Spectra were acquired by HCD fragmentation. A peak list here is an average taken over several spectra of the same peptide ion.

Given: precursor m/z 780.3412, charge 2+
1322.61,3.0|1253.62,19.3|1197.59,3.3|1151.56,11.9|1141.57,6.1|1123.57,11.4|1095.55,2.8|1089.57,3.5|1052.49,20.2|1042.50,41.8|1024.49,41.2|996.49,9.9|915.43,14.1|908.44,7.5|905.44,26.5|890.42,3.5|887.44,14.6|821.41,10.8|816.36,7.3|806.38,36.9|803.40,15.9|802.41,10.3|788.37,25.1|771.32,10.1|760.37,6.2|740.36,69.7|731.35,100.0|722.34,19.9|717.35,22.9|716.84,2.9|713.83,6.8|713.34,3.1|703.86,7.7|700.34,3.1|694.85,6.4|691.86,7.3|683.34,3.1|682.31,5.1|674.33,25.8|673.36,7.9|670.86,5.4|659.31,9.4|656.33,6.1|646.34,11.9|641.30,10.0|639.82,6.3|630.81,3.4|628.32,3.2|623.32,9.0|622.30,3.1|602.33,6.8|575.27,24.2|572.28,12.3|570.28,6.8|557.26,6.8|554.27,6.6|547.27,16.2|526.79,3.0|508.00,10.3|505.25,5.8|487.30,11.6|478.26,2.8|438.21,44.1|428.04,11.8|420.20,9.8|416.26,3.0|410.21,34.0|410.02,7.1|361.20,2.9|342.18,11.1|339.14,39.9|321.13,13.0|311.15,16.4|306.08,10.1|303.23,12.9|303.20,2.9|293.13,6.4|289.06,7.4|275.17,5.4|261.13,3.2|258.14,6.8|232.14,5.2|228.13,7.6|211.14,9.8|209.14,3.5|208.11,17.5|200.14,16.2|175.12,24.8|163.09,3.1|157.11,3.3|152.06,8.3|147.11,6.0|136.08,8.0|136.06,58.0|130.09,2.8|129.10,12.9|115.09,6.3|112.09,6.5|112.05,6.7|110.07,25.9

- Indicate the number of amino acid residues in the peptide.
  The peptide is 14 residues long.

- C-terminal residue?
  Arginine, R.

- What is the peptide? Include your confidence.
  GGSHVHVFS[+79.9663]PNGER
Reliability: 0.90
Not ruled out: GGS[+79.9663]HVHVFSPNGER, probability 0.10

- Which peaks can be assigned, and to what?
  immonium H: 110.07
immonium R-NH3: 112.09
y1-H2O: 157.11
y1: 175.12
a4: 311.15
b4-H2O: 321.13
b4: 339.14
a5: 410.21
b5-H2O: 420.20
b5: 438.21
a6: 547.27
y5-H2O: 554.27
b6-H2O: 557.26
y5: 572.28
b6: 575.27
y11-H3PO4++: 630.81
y6-H3PO4: 641.30
a7: 646.34
b7-H2O: 656.33
b7: 674.33
precursor-H3PO4++: 731.35
y7-H3PO4: 788.37
b8: 821.41
y8-H3PO4: 887.44
b9-H3PO4: 890.42
y9-H3PO4: 1024.49
y10-H3PO4: 1123.57

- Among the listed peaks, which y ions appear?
  y1 and y5.